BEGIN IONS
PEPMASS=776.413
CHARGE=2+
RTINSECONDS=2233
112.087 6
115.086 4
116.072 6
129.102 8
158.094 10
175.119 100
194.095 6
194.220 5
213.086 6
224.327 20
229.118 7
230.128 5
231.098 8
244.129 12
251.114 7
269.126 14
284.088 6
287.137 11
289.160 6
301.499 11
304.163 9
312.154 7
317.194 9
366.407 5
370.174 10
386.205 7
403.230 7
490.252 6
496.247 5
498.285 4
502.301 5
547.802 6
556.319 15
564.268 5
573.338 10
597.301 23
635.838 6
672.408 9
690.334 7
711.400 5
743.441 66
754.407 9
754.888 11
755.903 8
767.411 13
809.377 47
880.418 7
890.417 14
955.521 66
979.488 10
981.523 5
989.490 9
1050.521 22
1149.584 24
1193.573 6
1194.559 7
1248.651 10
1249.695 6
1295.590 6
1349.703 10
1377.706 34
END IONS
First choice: (pyro)-QVTERPDAVAVVER
Probability: 99%
Intensity explained: 69% | Measured neutral mass: 1550.811 Da | Order not shown by the fragments: Q1-T3, P6-D7
Annotated peaks:
immonium R-NH3	112.09
y1-NH3	158.09
y1	175.12
int(PD)	213.09
int(VE)	229.12
int(TE)	231.10
y2-NH3	287.14
y2	304.16
b3	312.15
y3-NH3	386.21
y3	403.23
b9^2+	490.25
y4	502.30
y10-NH3^2+	547.80
y10^2+	556.32
y5	573.34
b5	597.30
y6	672.41
y7	743.44
prec-H2O^2+	767.41
b7	809.38
b8	880.42
y9	955.52
b9	979.49
b10	1050.52
b11	1149.58
b12	1248.65
a13	1349.70
b13	1377.71

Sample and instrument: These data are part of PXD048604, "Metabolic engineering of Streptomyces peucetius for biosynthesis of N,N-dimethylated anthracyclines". Source species: Streptomyces peucetius subsp. caesius. The industrial Streptomyces peucetius strain G001 was engineered with aclarubicin and rhodomycin pathway genes and a dnrS deletion to produce N,N-dimethylated anthracyclines. Label-free quantitative proteomics of the engineered strain MAG304, grown in E1 medium and harvested after 2, 3 or 4 days, was used to check whether the P450 DoxA is abundant enough. Digest: trypsin. Instrument used: Q Exactive HF. Fragmentation used: HCD.